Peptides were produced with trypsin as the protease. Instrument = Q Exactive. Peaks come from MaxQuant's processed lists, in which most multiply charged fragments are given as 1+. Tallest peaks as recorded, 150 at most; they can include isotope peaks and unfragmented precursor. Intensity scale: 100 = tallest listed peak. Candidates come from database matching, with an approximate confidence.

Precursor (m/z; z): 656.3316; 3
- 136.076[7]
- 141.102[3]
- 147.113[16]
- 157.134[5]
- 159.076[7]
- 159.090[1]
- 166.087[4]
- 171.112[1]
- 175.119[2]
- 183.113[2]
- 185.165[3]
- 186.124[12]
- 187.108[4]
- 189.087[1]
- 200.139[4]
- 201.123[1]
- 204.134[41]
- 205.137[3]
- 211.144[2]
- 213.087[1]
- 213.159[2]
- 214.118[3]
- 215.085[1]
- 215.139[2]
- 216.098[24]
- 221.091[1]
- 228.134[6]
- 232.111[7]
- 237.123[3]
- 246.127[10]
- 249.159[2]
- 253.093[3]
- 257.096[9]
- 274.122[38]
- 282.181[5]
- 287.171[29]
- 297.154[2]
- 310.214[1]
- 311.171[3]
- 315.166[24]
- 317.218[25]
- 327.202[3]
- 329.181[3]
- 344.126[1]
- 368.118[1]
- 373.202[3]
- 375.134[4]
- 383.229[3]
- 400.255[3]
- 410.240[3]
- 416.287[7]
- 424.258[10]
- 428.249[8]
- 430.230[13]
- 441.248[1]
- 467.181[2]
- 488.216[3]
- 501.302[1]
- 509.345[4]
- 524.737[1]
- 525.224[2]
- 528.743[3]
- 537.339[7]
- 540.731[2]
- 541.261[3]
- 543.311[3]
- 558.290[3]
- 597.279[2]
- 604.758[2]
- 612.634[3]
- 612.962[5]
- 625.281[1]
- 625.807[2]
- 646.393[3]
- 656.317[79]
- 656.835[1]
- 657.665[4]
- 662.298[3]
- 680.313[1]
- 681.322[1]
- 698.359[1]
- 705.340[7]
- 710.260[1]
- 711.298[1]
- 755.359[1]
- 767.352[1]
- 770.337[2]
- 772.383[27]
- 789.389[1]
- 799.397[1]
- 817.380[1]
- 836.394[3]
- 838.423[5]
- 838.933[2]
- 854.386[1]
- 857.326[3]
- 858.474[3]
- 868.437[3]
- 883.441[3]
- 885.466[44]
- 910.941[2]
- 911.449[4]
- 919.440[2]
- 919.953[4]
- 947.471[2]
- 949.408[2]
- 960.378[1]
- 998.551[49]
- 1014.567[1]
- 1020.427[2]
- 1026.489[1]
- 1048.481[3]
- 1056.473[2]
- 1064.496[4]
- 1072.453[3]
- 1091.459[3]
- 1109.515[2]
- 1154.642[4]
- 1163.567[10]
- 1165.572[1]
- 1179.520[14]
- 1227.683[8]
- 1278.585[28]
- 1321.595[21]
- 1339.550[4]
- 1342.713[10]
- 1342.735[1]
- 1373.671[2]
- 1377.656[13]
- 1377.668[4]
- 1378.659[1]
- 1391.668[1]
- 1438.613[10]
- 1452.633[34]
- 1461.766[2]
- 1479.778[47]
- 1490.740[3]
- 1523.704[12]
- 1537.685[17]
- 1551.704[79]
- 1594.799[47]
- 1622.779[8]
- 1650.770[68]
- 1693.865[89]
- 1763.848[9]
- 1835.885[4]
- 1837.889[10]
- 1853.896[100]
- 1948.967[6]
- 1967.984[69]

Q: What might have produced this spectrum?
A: LC[Carbamidomethyl]VDHDNVRPDMVVLGK
Estimated probability: 0.99

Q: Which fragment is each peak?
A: 147.11 is y1+, 204.13 is y2+, 317.22 is y3+, 416.29 is y4+, 646.39 is y6+, 858.47 is y8+, 1014.57 is y9+, 1227.68 is y11+, 1342.71 is y12+, 1479.78 is y13+, 1594.80 is y14+, 1693.87 is y15+, 1853.90 is y16+, 274.12 is b2+, 488.22 is b4+, 625.28 is b5+, 1109.52 is b9+, 1321.60 is b11+, 1452.63 is b12+, 1551.70 is b13+, 1650.77 is b14+, 1763.85 is b15+, 910.94 is b16++, 186.12 is y2-H2O+, 187.11 is y2-NH3+, 1461.77 is y13-H2O+, 789.39 is y14-NH3++, 838.42 is y15-H2O++, 1835.89 is y16-H2O+, 767.35 is b13-H2O++, 817.38 is b14-NH3++, 246.13 is a2+, 597.28 is a5+, 1523.70 is a13+, 1622.78 is a14+, 171.11 is internal-LG, 185.17 is internal-VL-CO, 213.09 is internal-PD, 213.16 is internal-VL, 214.12 is internal-NV, 253.09 is internal-DH, 344.13 is internal-PDM, 368.12 is internal-DHD, 375.13 is internal-C[Carbamidomethyl]VD, 205.14 is y2+ M+1, 911.45 is b16++ M+1

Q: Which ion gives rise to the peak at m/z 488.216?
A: The signal at m/z 488.216 corresponds to b4+, namely the first 4 residues (LCVD), charge 1+.

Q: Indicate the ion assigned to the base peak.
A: m/z: 1853.896 | Ion: y16+ | Description: the last 16 residues (CVDHDNVRPDMVVLGK), charge 1+

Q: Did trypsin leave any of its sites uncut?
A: No, none.

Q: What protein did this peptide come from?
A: Ornithine aminotransferase (NEMVEDRAFT_v1g159041, A7RIC3), residues 267 to 283.